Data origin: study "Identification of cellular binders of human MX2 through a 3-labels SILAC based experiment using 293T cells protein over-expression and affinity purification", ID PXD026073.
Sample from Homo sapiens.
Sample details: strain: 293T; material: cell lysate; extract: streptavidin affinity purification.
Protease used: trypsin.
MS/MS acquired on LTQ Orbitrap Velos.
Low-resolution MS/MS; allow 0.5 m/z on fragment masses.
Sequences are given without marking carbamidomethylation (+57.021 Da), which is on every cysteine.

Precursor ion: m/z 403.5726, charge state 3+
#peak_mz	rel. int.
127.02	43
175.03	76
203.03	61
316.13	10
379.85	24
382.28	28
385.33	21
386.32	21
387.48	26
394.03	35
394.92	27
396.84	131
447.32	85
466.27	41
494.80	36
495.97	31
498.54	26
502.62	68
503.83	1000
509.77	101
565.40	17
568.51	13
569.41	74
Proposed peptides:
1) AMLSTGFK(+8)IPK(+8), probability 0.95
Mods: a heavy SILAC label on K8 and a heavy SILAC label on K11; Precursor mass error: -0.8 ppm; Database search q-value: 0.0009; Source protein: Multifunctional protein CAD (CAD, P27708); Protein positions: 1302-1312; Organism: Homo sapiens
Fragment assignments:
mz,ion
447.32,y8^2
503.83,y9^2
569.41,y10^2
203.03,b2
316.13,b3
175.03,a2